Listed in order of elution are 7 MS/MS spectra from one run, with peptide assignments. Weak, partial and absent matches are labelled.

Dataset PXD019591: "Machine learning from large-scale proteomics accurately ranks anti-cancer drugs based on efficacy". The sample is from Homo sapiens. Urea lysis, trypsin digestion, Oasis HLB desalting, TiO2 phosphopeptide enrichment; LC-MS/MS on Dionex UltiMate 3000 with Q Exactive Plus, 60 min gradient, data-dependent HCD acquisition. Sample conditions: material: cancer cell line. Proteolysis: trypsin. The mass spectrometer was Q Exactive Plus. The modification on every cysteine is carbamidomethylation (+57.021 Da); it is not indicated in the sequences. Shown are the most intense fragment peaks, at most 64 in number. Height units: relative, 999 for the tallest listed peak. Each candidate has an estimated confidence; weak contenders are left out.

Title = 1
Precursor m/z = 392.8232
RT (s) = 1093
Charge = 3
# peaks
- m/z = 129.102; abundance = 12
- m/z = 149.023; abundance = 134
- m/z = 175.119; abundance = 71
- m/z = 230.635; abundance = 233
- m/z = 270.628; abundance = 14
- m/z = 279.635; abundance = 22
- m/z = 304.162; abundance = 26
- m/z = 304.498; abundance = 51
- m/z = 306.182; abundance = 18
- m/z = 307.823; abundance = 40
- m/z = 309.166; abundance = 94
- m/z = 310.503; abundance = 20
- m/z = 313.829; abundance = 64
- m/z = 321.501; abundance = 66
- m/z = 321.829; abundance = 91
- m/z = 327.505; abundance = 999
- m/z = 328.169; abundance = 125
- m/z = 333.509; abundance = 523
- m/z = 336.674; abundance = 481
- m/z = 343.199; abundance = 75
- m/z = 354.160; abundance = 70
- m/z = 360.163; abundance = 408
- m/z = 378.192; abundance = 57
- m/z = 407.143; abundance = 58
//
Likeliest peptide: S(ph)RT(ph)PDRER
How sure: 99%
Protein: Probable ATP-dependent RNA helicase DDX23 (DDX23, Q9BUQ8)
What each peak is:
- y_1, 175.119
- y_3++, 230.635
- y_4-NH3++, 279.635
- y_2, 304.162
- y_5++, 336.674
- precursor-H3PO4+++, 360.163
- y_6-H3PO4++, 378.192
- b_3-H3PO4, 407.143

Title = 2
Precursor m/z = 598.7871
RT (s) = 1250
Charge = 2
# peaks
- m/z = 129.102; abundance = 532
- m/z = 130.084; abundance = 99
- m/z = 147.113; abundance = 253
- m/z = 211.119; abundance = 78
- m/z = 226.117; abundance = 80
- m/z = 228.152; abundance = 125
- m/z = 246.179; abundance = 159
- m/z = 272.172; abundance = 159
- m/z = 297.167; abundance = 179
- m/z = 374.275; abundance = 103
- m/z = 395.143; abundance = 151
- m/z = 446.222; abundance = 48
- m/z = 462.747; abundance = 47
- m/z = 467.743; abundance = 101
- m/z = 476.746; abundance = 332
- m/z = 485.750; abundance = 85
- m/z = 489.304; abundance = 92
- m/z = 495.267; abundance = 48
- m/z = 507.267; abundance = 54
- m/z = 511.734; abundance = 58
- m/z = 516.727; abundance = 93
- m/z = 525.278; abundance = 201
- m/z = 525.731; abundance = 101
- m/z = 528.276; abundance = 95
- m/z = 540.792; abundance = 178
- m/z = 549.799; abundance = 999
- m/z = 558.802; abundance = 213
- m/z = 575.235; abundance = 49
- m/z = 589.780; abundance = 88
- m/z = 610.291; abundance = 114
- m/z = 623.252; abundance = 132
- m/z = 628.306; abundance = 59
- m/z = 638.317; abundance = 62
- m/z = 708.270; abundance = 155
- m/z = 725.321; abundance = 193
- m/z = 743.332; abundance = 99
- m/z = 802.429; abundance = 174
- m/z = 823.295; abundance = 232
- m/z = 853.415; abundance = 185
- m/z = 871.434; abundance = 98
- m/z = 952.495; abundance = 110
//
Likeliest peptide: ARS(ph)PTDDKVK
How sure: 99%
Protein: Serine/threonine-protein kinase PRP4 homolog (PRP4K, Q13523)
What each peak is:
- y_1-H2O, 129.102
- y_1-NH3, 130.084
- y_1, 147.113
- b_2-NH3, 211.119
- y_2, 246.179
- b_3-H3PO4, 297.167
- y_3, 374.275
- b_3, 395.143
- b_9-H3PO4++, 476.746
- y_4, 489.304
- b_5-H3PO4, 495.267
- b_9-H2O++, 516.727
- b_9++, 525.731
- precursor-H3PO4++, 549.799
- b_5-H2O, 575.235
- precursor-H2O++, 589.780
- b_6-H3PO4, 610.291
- b_6, 708.270
- b_7-H3PO4, 725.321
- y_7, 802.429
- b_7, 823.295
- b_8-H3PO4, 853.415

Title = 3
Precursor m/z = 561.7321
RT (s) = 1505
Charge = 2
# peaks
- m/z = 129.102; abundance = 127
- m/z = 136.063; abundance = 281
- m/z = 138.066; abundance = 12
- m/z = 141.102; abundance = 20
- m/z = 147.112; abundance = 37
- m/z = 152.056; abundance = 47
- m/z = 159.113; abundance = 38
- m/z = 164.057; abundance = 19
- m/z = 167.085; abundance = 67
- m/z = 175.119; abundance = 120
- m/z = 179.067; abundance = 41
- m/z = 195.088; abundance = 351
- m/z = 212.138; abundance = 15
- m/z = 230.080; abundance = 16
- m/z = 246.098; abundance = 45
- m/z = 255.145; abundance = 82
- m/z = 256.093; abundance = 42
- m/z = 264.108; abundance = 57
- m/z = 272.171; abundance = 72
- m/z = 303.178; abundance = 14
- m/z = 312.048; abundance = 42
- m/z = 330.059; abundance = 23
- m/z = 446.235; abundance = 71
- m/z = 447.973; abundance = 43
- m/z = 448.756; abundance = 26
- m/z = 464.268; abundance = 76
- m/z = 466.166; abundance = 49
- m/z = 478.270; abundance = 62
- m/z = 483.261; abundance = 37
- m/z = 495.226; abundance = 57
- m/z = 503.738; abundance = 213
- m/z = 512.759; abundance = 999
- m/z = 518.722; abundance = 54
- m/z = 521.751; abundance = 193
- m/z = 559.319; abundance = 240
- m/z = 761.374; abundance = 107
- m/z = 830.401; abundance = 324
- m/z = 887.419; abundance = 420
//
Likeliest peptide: HGS(ph)SDISSPR
How sure: 95%
Could also be: HGSS(ph)DISSPR (prob. 5%)
Localization is not certain.
Protein: BUD13 homolog (BUD13, Q9BRD0)
What each peak is (top candidate):
- y_1, 175.119
- b_2, 195.088
- y_2-NH3, 255.145
- b_3-H3PO4, 264.108
- y_2, 272.171
- y_4, 446.235
- b_5-H3PO4, 466.166
- y_5, 559.319
- y_7, 761.374
- y_8-H3PO4, 830.401
- y_9-H3PO4, 887.419

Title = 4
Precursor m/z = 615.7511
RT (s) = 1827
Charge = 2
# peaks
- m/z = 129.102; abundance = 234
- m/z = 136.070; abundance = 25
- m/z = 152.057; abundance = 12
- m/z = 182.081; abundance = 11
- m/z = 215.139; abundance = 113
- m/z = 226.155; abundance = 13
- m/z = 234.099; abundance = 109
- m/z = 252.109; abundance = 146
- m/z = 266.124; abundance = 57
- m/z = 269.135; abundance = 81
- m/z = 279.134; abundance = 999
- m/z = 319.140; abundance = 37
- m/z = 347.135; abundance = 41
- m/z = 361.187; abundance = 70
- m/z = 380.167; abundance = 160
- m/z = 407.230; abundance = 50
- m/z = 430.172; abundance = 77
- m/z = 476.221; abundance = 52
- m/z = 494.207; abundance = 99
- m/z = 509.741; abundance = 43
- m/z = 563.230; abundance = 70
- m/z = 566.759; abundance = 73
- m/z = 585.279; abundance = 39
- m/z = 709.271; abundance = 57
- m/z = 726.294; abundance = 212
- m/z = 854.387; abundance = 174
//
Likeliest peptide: GGHQNS(ph)YKPY
How sure: 99%
Protein: Heterogeneous nuclear ribonucleoprotein D0 (HNRNPD, Q14103)
What each peak is:
- y_1, 182.081
- internal-KP, 226.155
- b_3-H2O, 234.099
- b_3, 252.109
- internal-HQ, 266.124
- y_2, 279.134
- b_4, 380.167
- y_3, 407.230
- b_9-H3PO4++, 476.221
- b_5, 494.207
- y_8-H3PO4++, 509.741
- b_6-H3PO4, 563.230
- precursor-H3PO4++, 566.759
- b_7-H3PO4, 726.294
- b_8-H3PO4, 854.387

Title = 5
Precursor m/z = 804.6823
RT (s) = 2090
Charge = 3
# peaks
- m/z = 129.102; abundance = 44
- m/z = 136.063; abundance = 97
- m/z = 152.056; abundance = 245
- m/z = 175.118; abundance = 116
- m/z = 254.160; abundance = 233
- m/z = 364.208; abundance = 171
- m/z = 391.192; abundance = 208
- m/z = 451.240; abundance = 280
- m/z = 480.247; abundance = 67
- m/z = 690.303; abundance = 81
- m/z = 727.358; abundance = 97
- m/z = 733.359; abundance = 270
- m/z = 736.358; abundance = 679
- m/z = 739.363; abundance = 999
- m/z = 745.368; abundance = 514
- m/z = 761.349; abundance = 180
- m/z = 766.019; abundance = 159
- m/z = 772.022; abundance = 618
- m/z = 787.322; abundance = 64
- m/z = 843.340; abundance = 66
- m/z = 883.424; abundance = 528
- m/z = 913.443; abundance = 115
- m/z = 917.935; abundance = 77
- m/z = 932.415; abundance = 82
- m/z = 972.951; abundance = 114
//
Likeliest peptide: RPQS(ph)PGAS(ph)PSQAERLPSDSER
How sure: 90%
Protein: Msx2-interacting protein (SPEN, Q96T58)
What each peak is:
- y_1, 175.118
- b_2, 254.160
- b_3-H2O, 364.208
- y_3, 391.192
- b_4-H3PO4, 451.240
- y_8++, 480.247
- y_6, 690.303
- y_13-H2O++, 727.358
- y_13++, 736.358
- precursor-H3PO4+++, 772.022
- b_8-H3PO4, 843.340
- y_17-H3PO4++, 883.424
- y_17++, 932.415

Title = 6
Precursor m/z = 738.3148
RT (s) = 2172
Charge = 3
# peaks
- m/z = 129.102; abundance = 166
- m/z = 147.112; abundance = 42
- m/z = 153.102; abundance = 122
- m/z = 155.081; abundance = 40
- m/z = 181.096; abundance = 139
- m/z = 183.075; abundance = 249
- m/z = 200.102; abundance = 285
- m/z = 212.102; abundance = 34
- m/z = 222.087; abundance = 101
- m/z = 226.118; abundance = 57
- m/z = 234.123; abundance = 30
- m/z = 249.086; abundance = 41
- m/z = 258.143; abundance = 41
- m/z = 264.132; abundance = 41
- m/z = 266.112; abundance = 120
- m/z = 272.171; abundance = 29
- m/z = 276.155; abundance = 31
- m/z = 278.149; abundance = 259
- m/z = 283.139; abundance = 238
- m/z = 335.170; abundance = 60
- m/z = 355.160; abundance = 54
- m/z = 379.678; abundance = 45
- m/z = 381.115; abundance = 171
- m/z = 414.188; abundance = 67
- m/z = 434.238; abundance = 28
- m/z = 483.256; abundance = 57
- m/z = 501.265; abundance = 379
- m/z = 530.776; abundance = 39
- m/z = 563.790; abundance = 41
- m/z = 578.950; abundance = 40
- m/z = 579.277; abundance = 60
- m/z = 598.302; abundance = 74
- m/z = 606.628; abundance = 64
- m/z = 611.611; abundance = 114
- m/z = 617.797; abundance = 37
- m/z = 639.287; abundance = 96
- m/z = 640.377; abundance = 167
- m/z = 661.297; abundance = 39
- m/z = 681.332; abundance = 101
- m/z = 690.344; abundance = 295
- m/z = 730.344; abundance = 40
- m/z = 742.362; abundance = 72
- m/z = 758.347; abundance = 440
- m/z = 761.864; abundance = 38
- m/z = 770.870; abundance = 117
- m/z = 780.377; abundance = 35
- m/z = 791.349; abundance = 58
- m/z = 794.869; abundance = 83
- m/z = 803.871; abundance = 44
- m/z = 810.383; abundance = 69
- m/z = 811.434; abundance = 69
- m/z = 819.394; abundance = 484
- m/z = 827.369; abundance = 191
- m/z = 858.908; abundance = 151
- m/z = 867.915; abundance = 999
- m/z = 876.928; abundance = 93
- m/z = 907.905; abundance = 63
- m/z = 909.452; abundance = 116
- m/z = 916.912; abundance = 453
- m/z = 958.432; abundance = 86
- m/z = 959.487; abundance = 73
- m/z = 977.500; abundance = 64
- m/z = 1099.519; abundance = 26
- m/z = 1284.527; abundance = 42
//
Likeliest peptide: AQT(ph)PPGPSLSGSKS(ph)PCPQEK
How sure: 95%
Protein: Serine/arginine repetitive matrix protein 2 (SRRM2, Q9UQ35)
What each peak is:
- y_1-H2O, 129.102
- y_1, 147.112
- internal-PG, 155.081
- b_2-NH3, 183.075
- b_2, 200.102
- internal-PQ, 226.118
- y_2-H2O, 258.143
- y_2, 276.155
- b_3-H3PO4, 283.139
- internal-PQE, 355.160
- y_6++, 379.678
- b_3, 381.115
- y_7-H3PO4++, 414.188
- y_4-H2O, 483.256
- y_4, 501.265
- y_17+++, 611.611
- y_5, 661.297
- y_14-H3PO4++, 742.362
- y_6, 758.347
- y_15-H3PO4++, 770.870
- y_14++, 791.349
- y_16-H3PO4++, 819.394
- y_7-H3PO4, 827.369
- y_17-H2O++, 907.905
- y_17++, 916.912
- y_18-H3PO4++, 958.432
- y_10-H3PO4, 1099.519
- y_11, 1284.527

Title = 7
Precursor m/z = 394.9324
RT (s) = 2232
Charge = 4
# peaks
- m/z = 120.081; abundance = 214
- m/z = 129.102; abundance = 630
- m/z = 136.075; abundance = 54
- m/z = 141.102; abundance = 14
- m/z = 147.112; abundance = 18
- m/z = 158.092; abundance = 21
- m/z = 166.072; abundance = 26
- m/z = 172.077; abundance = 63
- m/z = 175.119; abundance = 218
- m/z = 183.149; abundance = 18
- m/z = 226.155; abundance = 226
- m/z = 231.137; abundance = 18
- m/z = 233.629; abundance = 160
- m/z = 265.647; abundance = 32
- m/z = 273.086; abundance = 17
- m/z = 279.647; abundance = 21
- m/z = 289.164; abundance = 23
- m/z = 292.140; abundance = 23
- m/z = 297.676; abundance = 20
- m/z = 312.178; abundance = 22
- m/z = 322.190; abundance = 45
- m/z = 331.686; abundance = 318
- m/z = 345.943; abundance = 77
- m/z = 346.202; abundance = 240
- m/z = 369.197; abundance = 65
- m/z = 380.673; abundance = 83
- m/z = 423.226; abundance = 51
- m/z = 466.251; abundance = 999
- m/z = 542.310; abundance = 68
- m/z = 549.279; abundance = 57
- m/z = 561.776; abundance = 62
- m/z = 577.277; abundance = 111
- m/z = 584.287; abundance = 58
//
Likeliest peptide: IKSY(ph)S(ph)FPKPGHR
How sure: 35%
Could also be: IKS(ph)Y(ph)SFPKPGHR (prob. 30%); IKS(ph)YS(ph)FPKPGHR (prob. 30%)
Localization is not certain.
Protein: Tyrosine-protein kinase SYK (SYK, P43405)
What each peak is (top candidate):
- imm(F), 120.081
- imm(Y), 136.075
- y_1-NH3, 158.092
- y_1, 175.119
- internal-PK, 226.155
- y_6+++, 231.137
- y_4++, 233.629
- y_5-NH3++, 289.164
- internal-PGH, 292.140
- y_5++, 297.676
- y_2, 312.178
- y_6++, 346.202
- y_3, 369.197
- y_4, 466.251
- b_10-H3PO4++, 584.287